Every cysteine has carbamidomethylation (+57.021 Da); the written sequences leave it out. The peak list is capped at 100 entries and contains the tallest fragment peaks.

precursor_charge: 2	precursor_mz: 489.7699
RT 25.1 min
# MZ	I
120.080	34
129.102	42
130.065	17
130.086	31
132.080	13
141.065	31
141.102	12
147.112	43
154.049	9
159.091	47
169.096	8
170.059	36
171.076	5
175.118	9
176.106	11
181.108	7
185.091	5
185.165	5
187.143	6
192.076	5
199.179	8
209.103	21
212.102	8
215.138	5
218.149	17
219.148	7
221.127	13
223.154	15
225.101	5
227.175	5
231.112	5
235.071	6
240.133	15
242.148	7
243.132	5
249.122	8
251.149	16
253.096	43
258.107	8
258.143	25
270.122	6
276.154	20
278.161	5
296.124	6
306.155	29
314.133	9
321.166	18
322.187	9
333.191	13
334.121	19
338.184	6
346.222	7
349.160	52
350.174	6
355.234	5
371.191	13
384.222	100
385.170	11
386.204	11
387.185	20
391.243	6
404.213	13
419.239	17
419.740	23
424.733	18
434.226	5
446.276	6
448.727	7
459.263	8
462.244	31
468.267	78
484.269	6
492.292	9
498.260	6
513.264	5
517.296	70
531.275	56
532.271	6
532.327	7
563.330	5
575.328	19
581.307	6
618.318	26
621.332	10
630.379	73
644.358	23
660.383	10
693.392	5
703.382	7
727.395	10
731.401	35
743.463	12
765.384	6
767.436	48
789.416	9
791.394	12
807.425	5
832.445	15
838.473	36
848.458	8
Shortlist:
1) [+43.0058]-PAHILQEK | 0.99
PTMs: carbamylation on the N-terminus
Formula: C43H71N13O13
Calculated monoisotopic mass: 977.5294 Da
Error: -4.3 ppm
Bonds covered: 7 of 7
Protein: Eukaryotic translation initiation factor 3 subunit A (EIF3A, Q14152)
Position in protein: 539-546
Taxon: Homo sapiens
Peak annotations: y6++ (384.222) | y5+ (630.379) | y4+ (517.296) | b3+ (349.160) | y6+ (767.436) | y1+ (147.112) | y1-H2O+ (129.102) | y7+ (838.473) | b1+ (141.065) | y1-NH3+ (130.086) | b4+ (462.244) | y2-H2O+ (258.143) | y7++ (419.740) | y2+ (276.154) | y3-NH3+ (387.185) | b5+ (575.328) | a3+ (321.166) | y3+ (404.213) | int LQE (371.191) | y3-H2O+ (386.204) | int AHI (322.187) | int HILQ (492.292) | b2+ (212.102) | b6+ (703.382) | int ILQ (355.234)

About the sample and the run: The sample originates from Homo sapiens. Sample conditions: run type: fraction series; strain: HEK293; material: cells; dose: 1 mg peptide; fraction: 03. Protease used: trypsin. Fragment ions were generated by HCD.